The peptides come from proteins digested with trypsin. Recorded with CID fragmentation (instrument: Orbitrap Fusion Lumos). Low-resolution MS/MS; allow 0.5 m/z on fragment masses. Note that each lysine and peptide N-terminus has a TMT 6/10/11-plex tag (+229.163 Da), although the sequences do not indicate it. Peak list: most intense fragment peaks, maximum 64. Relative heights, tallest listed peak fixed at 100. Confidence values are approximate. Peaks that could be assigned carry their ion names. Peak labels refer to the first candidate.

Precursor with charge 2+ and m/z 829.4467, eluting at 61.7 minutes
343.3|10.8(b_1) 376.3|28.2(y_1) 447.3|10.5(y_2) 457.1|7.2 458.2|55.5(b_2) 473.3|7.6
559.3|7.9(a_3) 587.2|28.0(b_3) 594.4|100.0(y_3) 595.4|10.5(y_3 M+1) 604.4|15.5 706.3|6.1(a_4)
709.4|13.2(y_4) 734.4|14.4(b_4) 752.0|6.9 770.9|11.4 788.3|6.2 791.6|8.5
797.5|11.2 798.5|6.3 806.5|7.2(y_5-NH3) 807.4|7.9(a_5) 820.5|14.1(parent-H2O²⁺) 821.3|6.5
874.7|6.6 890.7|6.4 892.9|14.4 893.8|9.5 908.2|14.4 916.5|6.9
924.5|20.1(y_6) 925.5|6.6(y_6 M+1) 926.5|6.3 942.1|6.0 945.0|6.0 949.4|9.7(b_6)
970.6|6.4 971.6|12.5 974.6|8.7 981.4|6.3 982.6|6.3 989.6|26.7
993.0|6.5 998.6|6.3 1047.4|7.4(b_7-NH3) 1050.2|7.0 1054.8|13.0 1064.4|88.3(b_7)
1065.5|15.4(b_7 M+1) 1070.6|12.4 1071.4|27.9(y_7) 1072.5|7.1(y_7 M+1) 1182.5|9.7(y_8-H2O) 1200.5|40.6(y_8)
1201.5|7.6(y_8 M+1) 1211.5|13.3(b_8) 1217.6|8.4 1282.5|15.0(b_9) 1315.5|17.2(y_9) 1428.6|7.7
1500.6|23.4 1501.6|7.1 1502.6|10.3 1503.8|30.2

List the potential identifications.
LDEFTNDFAK
Reliability: almost certain, 99%
Also possible: nothing close

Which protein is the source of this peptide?
E3 ubiquitin-protein ligase RBBP6 (RBBP6, Q7Z6E9), residues 658 to 667.